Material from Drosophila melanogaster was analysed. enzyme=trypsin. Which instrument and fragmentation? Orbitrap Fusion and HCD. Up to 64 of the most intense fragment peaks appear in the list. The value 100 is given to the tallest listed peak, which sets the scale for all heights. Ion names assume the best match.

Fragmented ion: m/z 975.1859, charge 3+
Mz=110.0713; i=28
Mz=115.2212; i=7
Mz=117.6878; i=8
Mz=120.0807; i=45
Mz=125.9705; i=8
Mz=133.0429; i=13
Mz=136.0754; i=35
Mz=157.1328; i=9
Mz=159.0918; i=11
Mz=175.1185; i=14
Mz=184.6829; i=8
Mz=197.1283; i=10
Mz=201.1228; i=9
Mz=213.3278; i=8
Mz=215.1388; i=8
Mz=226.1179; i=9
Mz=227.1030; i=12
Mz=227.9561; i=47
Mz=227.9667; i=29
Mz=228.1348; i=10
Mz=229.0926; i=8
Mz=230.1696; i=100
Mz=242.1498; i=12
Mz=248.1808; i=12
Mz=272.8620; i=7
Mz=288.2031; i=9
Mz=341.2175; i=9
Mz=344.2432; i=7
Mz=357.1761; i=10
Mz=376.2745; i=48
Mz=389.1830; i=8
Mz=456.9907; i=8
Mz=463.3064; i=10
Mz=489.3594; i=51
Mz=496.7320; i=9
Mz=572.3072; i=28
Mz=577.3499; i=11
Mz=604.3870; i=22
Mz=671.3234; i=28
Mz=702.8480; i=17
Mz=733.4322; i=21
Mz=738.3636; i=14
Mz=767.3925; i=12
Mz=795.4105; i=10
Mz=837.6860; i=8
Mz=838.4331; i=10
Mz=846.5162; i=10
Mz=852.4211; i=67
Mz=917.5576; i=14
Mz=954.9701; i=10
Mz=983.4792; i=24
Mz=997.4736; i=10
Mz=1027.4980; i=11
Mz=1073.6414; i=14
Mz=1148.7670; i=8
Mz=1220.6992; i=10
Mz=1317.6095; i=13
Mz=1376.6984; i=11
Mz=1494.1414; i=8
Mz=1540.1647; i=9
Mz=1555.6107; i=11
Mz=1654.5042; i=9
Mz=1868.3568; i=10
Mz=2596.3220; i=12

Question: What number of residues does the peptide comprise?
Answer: It has 19 residues.

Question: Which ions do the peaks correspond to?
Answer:
376.2745 y1+
489.3594 y2+
604.3870 y3+
733.4322 y4+
846.5162 y5+
1073.6414 y8+
1220.6992 y9+
671.3234 b3+
572.3072 b5++
702.8480 b7++
738.3636 b8++
852.4211 b10++
228.1348 internal-GGL
341.2175 internal-GGLI
120.0807 immonium F
133.0429 immonium C(cam)
136.0754 immonium Y
230.1696 tag ion

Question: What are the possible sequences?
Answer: (+229.16)-YYDK(+229.16)DTC(+57.02)ALDFGGLIEDLK(+229.16)
Reliability: 99%

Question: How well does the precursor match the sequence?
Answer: That is an error of +2.2 ppm, since the calculated m/z is 975.1837.